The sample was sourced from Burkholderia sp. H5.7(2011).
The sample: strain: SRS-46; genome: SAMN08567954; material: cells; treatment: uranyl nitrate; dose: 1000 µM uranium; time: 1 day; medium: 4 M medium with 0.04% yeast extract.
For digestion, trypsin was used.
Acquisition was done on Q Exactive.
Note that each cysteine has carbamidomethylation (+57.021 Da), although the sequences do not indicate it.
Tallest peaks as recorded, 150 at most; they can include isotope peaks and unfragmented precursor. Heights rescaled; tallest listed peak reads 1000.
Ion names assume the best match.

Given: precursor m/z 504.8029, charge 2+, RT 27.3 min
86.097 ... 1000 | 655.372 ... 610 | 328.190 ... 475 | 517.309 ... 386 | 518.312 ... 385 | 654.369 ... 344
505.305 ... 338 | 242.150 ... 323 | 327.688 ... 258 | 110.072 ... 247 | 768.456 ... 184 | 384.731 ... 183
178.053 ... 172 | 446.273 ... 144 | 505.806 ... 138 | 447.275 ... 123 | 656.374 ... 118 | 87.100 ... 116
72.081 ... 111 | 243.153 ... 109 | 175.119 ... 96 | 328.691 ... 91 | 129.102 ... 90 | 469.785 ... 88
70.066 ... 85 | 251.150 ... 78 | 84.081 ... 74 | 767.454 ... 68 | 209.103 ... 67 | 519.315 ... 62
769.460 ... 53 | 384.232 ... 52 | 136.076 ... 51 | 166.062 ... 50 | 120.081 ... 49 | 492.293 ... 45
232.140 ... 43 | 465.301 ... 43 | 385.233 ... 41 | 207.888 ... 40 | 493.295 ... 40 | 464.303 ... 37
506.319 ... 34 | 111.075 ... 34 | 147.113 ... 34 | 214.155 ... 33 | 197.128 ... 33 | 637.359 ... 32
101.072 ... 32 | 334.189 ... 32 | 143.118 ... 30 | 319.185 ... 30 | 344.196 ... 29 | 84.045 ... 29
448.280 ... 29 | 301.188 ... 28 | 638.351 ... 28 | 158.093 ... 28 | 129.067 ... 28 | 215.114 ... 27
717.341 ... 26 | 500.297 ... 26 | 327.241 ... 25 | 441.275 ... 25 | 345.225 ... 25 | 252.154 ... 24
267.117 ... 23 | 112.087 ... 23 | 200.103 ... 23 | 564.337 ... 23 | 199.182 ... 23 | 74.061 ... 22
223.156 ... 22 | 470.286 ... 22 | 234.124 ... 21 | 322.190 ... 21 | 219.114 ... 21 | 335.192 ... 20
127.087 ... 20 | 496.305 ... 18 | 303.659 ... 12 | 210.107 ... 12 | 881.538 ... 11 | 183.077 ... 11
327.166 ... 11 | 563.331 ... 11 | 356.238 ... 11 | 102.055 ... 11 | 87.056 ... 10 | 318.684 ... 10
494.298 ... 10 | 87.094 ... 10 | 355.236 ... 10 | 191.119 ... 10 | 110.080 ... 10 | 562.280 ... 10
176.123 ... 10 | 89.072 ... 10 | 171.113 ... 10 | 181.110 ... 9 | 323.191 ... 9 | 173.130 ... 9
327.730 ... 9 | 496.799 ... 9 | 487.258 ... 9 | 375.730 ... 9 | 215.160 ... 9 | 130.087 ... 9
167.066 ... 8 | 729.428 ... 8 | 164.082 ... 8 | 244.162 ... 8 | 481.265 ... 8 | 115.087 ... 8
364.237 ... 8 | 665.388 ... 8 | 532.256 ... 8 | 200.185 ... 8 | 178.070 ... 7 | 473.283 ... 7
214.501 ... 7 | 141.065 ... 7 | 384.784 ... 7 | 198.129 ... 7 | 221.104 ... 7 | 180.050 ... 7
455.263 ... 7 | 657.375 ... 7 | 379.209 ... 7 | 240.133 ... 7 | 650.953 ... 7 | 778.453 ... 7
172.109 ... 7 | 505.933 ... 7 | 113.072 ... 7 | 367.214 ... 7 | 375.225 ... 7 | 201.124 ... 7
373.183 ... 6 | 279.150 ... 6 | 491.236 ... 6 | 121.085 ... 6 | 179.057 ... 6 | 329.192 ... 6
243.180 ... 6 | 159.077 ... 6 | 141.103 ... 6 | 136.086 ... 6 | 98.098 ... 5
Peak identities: 175.119 y1 +R; 232.140 y2 +G; 345.225 y3 +I; 446.273 y4 +T; 517.309 y5 +A; 654.369 y6 +H; 327.688 y6 2+; 767.454 y7 +I; 384.232 y7 2+; 129.067 b2 +AG; 242.150 b3 +I; 355.236 b4 +I; 492.293 b5 +H; 563.331 b6 +A; 158.093 y1-NH3; 215.114 y2-NH3; 318.684 y6-H2O 2+; 375.225 y7-H2O 2+; 101.072 a2; 214.155 a3; 327.241 a4; 143.118 internal GI-CO; 171.113 internal GI; 181.110 internal HA-CO; 209.103 internal HA; 223.156 internal IH-CO; 251.150 internal IH; 322.190 internal IHA; 364.237 internal IIH; 74.061 imm. T; 86.097 imm. L/I; 110.072 imm. H; 112.087 imm. R-NH3; 87.100 imm. L/I M+1; 111.075 imm. H M+1; 176.123 y1 M+1; 210.107 internal HA M+1; 215.160 a3 M+1; 243.153 b3 M+1; 252.154 internal IH M+1; 323.191 internal IHA M+1
Shortlist:
- AGIIHATIGR 99%
Modifications: none
Chemical formula: C44H77N15O12
Precursor mass error: +3.6 ppm
Intensity explained: 44%
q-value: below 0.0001